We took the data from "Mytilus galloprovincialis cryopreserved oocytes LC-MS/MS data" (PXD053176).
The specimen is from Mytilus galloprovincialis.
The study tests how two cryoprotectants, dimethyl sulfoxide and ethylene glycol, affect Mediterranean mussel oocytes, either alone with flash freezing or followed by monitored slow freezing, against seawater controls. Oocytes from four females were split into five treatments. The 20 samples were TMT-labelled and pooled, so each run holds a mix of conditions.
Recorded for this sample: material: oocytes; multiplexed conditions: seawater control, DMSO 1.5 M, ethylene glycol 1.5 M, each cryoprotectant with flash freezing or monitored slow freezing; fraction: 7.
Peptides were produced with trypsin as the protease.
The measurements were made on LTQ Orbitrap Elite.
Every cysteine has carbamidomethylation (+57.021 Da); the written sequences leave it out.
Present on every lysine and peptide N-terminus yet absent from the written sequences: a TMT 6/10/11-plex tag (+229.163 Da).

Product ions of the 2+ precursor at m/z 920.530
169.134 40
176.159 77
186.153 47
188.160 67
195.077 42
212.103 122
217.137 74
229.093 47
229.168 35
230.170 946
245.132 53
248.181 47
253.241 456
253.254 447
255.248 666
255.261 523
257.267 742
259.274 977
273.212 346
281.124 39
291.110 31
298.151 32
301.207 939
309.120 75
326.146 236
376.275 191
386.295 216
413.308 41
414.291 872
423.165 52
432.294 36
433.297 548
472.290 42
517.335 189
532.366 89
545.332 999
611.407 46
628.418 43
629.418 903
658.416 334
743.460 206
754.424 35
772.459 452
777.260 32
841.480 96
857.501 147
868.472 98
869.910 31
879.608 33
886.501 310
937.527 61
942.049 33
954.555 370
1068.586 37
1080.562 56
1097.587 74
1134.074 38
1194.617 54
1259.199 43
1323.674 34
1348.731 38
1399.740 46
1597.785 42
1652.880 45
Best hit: AIMINNPNNPVGK (0.99)
Share of listed intensity explained: 63%
Bonds covered: 12 of 12
Organism: Mytilus galloprovincialis
Order not fixed by the main ion series: none
Fragment matches:
169.134 40 ?
176.159 77 ?
186.153 47 ?
188.160 67 ?
195.077 42 ?
212.103 122 int NP
217.137 74 int IM-CO
229.093 47 int NN
229.168 35 ?
230.170 946 tag ion
245.132 53 int IM
248.181 47 ?
253.241 456 ?
253.254 447 ?
255.248 666 ?
255.261 523 ?
257.267 742 ?
259.274 977 ?
273.212 346 a1
281.124 39 ?
291.110 31 ?
298.151 32 ?
301.207 939 b1
309.120 75 ?
326.146 236 int NNP
376.275 191 y1
386.295 216 a2
413.308 41 ?
414.291 872 b2
423.165 52 ?
432.294 36 ?
433.297 548 y2
472.290 42 ?
517.335 189 a3
532.366 89 y3
545.332 999 b3
611.407 46 y4-H2O
628.418 43 ?
629.418 903 y4
658.416 334 b4
743.460 206 y5
754.424 35 ?
772.459 452 b5
777.260 32 ?
841.480 96 ?
857.501 147 y6
868.472 98 ?
869.910 31 ?
879.608 33 ?
886.501 310 b6
937.527 61 y7-NH3
942.049 33 ?
954.555 370 y7
1068.586 37 ?
1080.562 56 b8-NH3
1097.587 74 b8
1134.074 38 ?
1194.617 54 b9-NH3
1259.199 43 ?
1323.674 34 ?
1348.731 38 ?
1399.740 46 ?
1597.785 42 ?
1652.880 45 ?